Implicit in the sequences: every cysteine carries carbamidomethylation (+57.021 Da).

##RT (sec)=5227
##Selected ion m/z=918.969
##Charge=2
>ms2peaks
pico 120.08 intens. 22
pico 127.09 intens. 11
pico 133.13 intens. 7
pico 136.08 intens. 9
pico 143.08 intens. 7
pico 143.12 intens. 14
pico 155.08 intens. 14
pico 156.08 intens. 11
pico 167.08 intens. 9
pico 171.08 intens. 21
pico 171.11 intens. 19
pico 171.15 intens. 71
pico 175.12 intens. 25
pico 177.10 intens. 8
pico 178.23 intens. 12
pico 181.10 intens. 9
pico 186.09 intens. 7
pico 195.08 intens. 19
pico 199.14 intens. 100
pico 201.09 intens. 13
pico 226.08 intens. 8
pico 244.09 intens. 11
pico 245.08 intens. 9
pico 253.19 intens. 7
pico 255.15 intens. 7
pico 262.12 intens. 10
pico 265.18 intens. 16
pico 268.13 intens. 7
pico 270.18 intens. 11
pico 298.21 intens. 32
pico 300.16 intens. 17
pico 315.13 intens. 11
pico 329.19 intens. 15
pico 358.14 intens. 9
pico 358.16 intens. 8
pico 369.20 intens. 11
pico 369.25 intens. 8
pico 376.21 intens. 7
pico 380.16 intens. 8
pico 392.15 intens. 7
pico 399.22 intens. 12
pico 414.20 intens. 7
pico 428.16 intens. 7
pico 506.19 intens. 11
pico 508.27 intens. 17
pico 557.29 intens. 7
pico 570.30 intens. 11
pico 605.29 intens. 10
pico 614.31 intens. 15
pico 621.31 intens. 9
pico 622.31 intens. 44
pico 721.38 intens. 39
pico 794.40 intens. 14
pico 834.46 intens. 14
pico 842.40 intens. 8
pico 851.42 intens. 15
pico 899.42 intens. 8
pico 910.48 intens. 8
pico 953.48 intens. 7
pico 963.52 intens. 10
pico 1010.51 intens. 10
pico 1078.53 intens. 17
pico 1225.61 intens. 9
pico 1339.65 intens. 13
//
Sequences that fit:
  VVVAENFDEIVNNENK(+4.03), 99%
PTMs: a SILAC label on K16; Chemical formula: C79H121[2H]4N21O29; Calculated mass: 1835.9203 Da; Intensity explained: 63%; Bonds covered: 11 of 15; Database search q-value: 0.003; From protein: Protein disulfide-isomerase A3 (PDIA3, P30101); Position in protein: 380-395; Taxon: Homo sapiens; Neutral mass: 1835.923 Da; Residues the ladder does not order: D8-E9, N13-E14, N15-K16
Fragment matches: {"b2": 199.14, "a2": 171.15, "y5": 622.31, "y6": 721.38, "b3": 298.21, "imm F": 120.08, "internal-VA": 171.11, "y9": 1078.53, "y4": 508.27, "internal-VAE": 300.16, "y2": 265.18, "y7": 834.46, "internal-VA-CO": 143.12, "y11": 1339.65, "internal-AE": 201.09, "internal-VVAE": 399.22, "internal-ENFD": 506.19, "internal-VVA": 270.18, "internal-EN": 244.09, "internal-AEN": 315.13, "y5-NH3": 605.29, "internal-NF": 262.12, "internal-DE": 245.08, "internal-NNE": 358.14, "y10": 1225.61, "internal-EN-H2O": 226.08, "b4": 369.25, "internal-DEI": 358.16, "y3-H2O": 376.21, "y1-H2O": 133.13, "internal-VAEN": 414.20, "internal-FDE": 392.15}

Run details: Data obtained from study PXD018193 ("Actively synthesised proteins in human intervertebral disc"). Sample from Homo sapiens. Experimental condition: material: annulus fibrosus; clinical group: adolescent idiopathic scoliosis (young, non-degenerated); treatment: ex vivo explant culture with heavy arginine and lysine in hypoxia (1% oxygen); time: 7 days; medium: arginine- and lysine-free alpha-MEM with 10% dialysed FBS, Arg6 and Lys4. The sample was digested using trypsin. Tandem mass spectra were obtained on Orbitrap Fusion Lumos by means of HCD fragmentation.